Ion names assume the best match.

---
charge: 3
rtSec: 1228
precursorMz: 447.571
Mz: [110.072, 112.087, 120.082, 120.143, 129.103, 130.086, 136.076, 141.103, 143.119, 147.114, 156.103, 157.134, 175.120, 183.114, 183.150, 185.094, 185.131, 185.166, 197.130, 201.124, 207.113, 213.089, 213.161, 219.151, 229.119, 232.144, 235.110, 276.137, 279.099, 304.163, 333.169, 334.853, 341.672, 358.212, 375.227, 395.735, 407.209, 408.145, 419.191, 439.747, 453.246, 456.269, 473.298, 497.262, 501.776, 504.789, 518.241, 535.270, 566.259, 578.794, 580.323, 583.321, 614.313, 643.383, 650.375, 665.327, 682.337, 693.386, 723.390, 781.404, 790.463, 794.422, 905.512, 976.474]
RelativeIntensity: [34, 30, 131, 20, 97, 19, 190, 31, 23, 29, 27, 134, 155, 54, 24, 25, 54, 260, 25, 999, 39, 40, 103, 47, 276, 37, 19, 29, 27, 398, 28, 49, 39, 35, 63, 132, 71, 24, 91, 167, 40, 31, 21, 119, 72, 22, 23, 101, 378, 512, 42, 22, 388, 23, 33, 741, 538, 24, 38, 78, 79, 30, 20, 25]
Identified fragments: Imm-R-NH3 = 112.087, Imm-Y = 136.076, a_2 = 157.134, y_1 = 175.120, b_2 = 185.131, y_6(2+) = 375.227, internal-YDE = 408.145, y_7(2+) = 439.747, y_4-NH3 = 456.269, y_4 = 473.298, y_8(2+) = 497.262, y_9(2+) = 578.794, y_10(2+) = 614.313
Likeliest peptide: LAYDEYLAARR
Confidence in the match: 0.99
Chemical formula: C60H93N17O18
Share of listed intensity explained: 25%
Cleavages seen: 7 of 10
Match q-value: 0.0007
Organism: Acididesulfobacillus acetoxydans

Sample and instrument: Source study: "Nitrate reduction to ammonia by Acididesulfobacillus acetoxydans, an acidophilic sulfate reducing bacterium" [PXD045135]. Sampled organism(s): Acididesulfobacillus acetoxydans. Proteins were digested with trypsin. Measured on Orbitrap Exploris 480 (HCD).